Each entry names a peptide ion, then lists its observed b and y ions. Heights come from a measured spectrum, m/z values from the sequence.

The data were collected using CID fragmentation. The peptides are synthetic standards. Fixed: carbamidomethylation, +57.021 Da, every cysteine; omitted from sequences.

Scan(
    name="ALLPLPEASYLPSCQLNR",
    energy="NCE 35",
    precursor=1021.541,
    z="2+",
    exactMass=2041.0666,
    mzs=np.array([289.162,298.213,395.265,402.246,508.349,530.305,605.402,619.303,690.335,734.445,767.870,777.367,805.482,824.412,872.938,874.420,892.514,929.480,986.022,987.504,1055.577,1150.567,1168.661,1237.599,1265.714,1308.636,1352.746,1437.679,1512.777,1534.732,1640.835,1647.816,1744.869,1753.919,1867.962]),
    intensities=np.array([1,1,2,1,6,1,1,1,1,1,24,2,2,1,100,64,2,23,1,12,7,7,17,8,1,3,1,1,1,20,1,1,4,1,1]),
    ann=["y2","b3","b4","y3","b5","y4","b6","y10(2+)","y5","b7","y13(2+)","y6","b8","y14(2+)","y15(2+)","y7","b9","y16(2+)","y17(2+)","y8","b10","y9","b11","y10","b12","y11","b13","y12","b14","y13","b15","y14","y15","b16","b17"]
)

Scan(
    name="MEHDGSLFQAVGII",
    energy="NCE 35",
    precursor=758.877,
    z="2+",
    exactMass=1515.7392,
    mzs=np.array([245.186,261.090,302.207,398.149,401.276,459.195,472.313,513.176,523.224,558.743,570.198,600.372,608.277,636.788,657.230,693.330,693.357,747.440,770.314,860.524,917.382,947.556,1004.578,1045.441,1116.478,1119.604,1215.546,1256.663,1272.568,1385.652,1385.706]),
    intensities=np.array([2,1,4,1,4,1,3,2,1,9,3,7,17,28,6,100,100,3,3,1,10,1,1,14,13,1,33,1,13,1,1]),
    ann=["y2","b2","y3","b3","y4","b8(2+)","y5","b4","b9(2+)","b10(2+)","b5","y6","b11(2+)","b12(2+)","b6","b13(2+)","y13(2+)","y7","b7","y8","b8","y9","y10","b9","b10","y11","b11","y12","b12","b13","y13"]
)

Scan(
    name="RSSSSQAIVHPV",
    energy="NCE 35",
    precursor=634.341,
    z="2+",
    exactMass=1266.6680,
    mzs=np.array([215.139,244.140,317.151,318.197,331.172,352.198,382.227,409.212,418.204,425.743,451.266,458.746,469.259,505.237,527.275,556.291,564.350,575.802,633.295,635.388,704.332,763.446,817.416,850.478,916.485,937.510,1024.542,1053.544,1111.574,1150.596]),
    intensities=np.array([22,1,1,1,1,12,1,9,1,1,2,7,1,4,100,1,1,8,1,1,9,1,21,1,84,1,1,55,1,1]),
    ann=["y2","b2","b6(2+)","y6(2+)","b3","y3","y7(2+)","b8(2+)","b4","y8(2+)","y4","b9(2+)","y9(2+)","b5","b10(2+)","y11(2+)","y5","b11(2+)","b6","y6","b7","y7","b8","y8","b9","y9","y10","b10","y11","b11"]
)

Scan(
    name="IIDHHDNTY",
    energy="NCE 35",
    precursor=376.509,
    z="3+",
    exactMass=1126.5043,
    mzs=np.array([182.081,227.175,240.134,283.129,308.664,325.132,342.202,366.177,393.662,397.172,423.199,473.723,479.261,507.717,512.199,616.320,649.258,731.347,786.317]),
    intensities=np.array([25,2,1,5,1,1,2,1,1,1,20,100,1,2,1,1,1,1,1]),
    ann=["y1","b2","b4(2+)","y2","b5(2+)","y5(2+)","b3","b6(2+)","y6(2+)","y3","b7(2+)","b8(2+)","b4","y8(2+)","y4","b5","y5","b6","y6"]
)

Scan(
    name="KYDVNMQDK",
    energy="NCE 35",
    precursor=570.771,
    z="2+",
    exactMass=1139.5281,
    mzs=np.array([253.634,261.123,262.140,292.166,310.656,318.145,367.679,376.176,390.198,407.193,425.192,440.205,497.719,506.261,506.724,521.239,620.304,635.282,734.350,751.344,849.377,879.403,994.430,1012.440]),
    intensities=np.array([1,1,7,6,1,1,1,1,9,13,1,1,1,7,7,9,2,22,37,6,70,8,22,100]),
    ann=["b4(2+)","y4(2+)","y2","b2","b5(2+)","y5(2+)","y6(2+)","b6(2+)","y3","b3","y7(2+)","b7(2+)","b8(2+)","b4","y8(2+)","y4","b5","y5","y6","b6","y7","b7","b8","y8"]
)

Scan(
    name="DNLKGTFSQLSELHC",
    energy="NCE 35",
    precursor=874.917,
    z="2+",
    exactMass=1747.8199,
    mzs=np.array([316.107,343.161,429.191,432.217,443.708,471.256,487.224,496.246,528.278,552.788,558.234,596.304,611.282,629.325,645.266,660.825,703.840,717.367,758.350,760.382,776.394,785.897,817.404,863.426,886.409,973.441,991.484,1104.568,1120.509,1191.600,1221.557,1278.578,1320.643,1406.673,1433.727,1519.757,1570.786]),
    intensities=np.array([17,7,13,1,1,2,1,1,4,2,7,1,4,7,28,1,39,1,23,13,16,67,63,2,4,40,6,12,29,6,17,100,13,11,26,1,2]),
    ann=["y2","b3","y3","b8(2+)","y7(2+)","b4","y8(2+)","b9(2+)","b5","b10(2+)","y4","b11(2+)","y10(2+)","b6","y5","b12(2+)","y12(2+)","b13(2+)","y6","y13(2+)","b7","b14(2+)","y14(2+)","b8","y7","y8","b9","b10","y9","b11","y10","y11","b12","y12","b13","y13","b14"]
)

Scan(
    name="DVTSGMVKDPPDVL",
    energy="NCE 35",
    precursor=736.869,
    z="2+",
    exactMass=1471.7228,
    mzs=np.array([215.103,231.170,316.150,346.197,392.216,403.182,409.707,443.250,460.204,467.221,507.270,540.303,564.274,579.297,591.244,621.787,629.821,655.330,671.321,679.355,690.313,783.425,818.408,882.493,933.435,1013.534,1030.487,1070.555,1127.540,1157.587,1242.567,1258.635,1341.635]),
    intensities=np.array([1,1,1,1,1,3,2,6,3,3,5,28,7,11,11,17,11,11,100,56,16,19,4,16,47,4,4,6,1,4,4,2,1]),
    ann=["b2","y2","b3","y3","y7(2+)","b4","b8(2+)","y4","b5","b9(2+)","y9(2+)","y5","b11(2+)","y11(2+)","b6","b12(2+)","y12(2+)","y6","b13(2+)","y13(2+)","b7","y7","b8","y8","b9","y9","b10","y10","b11","y11","b12","y12","b13"]
)

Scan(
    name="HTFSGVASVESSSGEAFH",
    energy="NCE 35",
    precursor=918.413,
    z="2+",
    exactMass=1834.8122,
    mzs=np.array([303.145,374.182,386.182,473.214,503.225,508.246,525.230,530.236,560.246,595.278,604.265,629.304,647.278,653.799,667.305,682.310,700.341,725.826,731.826,734.310,767.344,787.373,799.360,821.342,840.879,849.884,886.442,950.385,1015.484,1049.453,1102.516,1136.485,1189.548,1207.523,1276.580,1306.591,1333.602,1363.612,1450.645,1462.645,1533.682,1597.713,1680.750,1698.761]),
    intensities=np.array([10,13,4,6,3,1,1,5,13,1,1,38,19,1,1,22,40,1,20,24,4,22,4,63,15,11,47,66,49,37,16,84,19,100,8,17,4,24,37,26,24,76,64,11]),
    ann=["y2","y3","b3","b4","y4","b10(2+)","y10(2+)","b5","y5","b12(2+)","y12(2+)","b6","y6","y13(2+)","b14(2+)","y14(2+)","b7","y15(2+)","b15(2+)","y7","b16(2+)","b8","y16(2+)","y8","b17(2+)","y17(2+)","b9","y9","b10","y10","b11","y11","b12","y12","b13","y13","b14","y14","y15","b15","b16","y16","b17","y17"]
)

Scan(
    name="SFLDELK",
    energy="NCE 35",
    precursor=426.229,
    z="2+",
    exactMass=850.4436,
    mzs=np.array([147.113,235.108,260.197,309.179,348.192,382.713,389.239,463.219,504.266,592.261,617.350,705.345,764.419]),
    intensities=np.array([1,33,4,1,6,2,2,1,14,2,100,2,1]),
    ann=["y1","b2","y2","y5(2+)","b3","y6(2+)","y3","b4","y4","b5","y5","b6","y6"]
)

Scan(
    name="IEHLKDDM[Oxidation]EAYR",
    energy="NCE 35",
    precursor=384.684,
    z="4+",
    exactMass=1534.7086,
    mzs=np.array([169.595,175.119,190.600,205.113,243.134,246.138,247.142,269.635,284.480,311.190,333.492,338.182,343.152,368.703,376.506,380.193,400.185,400.666,409.219,426.217,431.868,458.179,474.882,493.277,499.734,522.227,538.262,564.255,578.769,599.774,621.372,681.306,685.297,1043.446]),
    intensities=np.array([1,6,1,3,5,1,1,2,3,4,13,97,6,100,81,1,34,9,36,14,2,1,22,2,17,2,11,73,1,4,1,1,1,1]),
    ann=["y2(2+)","y1","b3(2+)","y3(2+)","b2","b6(3+)","b4(2+)","y4(2+)","b7(3+)","b5(2+)","b8(3+)","y2","y5(2+)","b6(2+)","b9(3+)","b3","b10(3+)","y6(2+)","y3","b7(2+)","y10(3+)","y7(2+)","y11(3+)","b4","b8(2+)","y8(2+)","y4","b9(2+)","y9(2+)","b10(2+)","b5","b11(2+)","y5","y8"]
)